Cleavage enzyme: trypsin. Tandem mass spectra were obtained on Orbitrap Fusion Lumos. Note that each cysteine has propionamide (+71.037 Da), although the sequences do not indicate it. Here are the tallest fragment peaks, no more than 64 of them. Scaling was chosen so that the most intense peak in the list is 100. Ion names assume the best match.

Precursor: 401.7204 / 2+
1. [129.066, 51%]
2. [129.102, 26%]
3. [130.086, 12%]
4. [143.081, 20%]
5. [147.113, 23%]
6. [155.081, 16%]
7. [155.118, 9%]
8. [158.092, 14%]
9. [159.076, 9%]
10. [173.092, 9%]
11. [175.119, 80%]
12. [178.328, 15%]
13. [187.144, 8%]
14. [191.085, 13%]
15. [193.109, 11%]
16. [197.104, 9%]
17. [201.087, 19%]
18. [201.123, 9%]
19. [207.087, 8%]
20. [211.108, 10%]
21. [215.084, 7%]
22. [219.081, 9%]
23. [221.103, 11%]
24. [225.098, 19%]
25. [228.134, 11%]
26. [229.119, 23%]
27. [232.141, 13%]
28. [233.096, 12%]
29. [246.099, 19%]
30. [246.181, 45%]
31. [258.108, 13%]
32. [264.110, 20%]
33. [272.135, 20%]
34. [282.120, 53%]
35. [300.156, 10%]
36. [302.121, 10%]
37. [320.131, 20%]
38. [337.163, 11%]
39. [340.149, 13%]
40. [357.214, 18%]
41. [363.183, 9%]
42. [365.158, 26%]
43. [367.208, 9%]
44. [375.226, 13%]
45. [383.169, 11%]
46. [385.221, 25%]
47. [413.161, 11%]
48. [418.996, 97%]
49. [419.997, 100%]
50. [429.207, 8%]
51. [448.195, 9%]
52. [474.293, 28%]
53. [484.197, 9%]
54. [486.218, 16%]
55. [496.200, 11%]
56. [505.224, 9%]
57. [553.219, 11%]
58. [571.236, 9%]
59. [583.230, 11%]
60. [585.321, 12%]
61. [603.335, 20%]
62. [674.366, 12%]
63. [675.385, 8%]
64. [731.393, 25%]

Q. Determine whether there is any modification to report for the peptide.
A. No, there is none to report.

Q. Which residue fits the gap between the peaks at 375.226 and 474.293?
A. Subtraction gives 99.067, which matches the residue mass of valine (V) (99.068).

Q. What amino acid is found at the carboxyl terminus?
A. Lysine, symbol K.

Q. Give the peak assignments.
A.
ion	m/z
y1	147.11
y2	246.18
y3	375.23
y4	474.29
y5	603.34
y6	674.37
y7	731.39
b2	129.07
y1-H2O	129.10
y1-NH3	130.09
y3-H2O	357.21
y5-H2O	585.32
internal GAE	258.11
internal AEV	300.16

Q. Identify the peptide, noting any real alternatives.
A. AGAEVEVK - 0.99

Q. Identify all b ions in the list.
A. b2.

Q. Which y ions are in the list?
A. y1, y2, y3, y4, y5, y6 and y7.